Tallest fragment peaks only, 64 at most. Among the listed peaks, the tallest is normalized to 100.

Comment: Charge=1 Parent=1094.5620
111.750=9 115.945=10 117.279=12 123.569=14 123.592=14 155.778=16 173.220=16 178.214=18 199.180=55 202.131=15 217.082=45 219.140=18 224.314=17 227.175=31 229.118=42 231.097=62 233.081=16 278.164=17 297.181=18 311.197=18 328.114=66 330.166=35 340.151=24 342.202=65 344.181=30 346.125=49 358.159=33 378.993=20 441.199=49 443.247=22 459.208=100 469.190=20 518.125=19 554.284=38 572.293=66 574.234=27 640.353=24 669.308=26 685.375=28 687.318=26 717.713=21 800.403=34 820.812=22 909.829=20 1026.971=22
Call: SIEELDIIY (prob. 0.70); or LLDTELDLY (prob. 0.20)
Observed mass: 1093.555 Da
Peak assignments (best match): 330.166 is b3, 340.151 is internal ELD-H2O, 342.202 is internal LDI, 358.159 is internal ELD, 441.199 is b4-H2O, 459.208 is b4, 554.284 is b5-H2O, 572.293 is b5, 669.308 is b6-H2O, 687.318 is b6, 800.403 is b7

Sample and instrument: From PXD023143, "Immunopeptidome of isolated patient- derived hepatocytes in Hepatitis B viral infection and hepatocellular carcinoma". Material from Homo sapiens was analysed. These are peptides measured without any protease digest. Instrument = Orbitrap Fusion Lumos; fragmentation = HCD.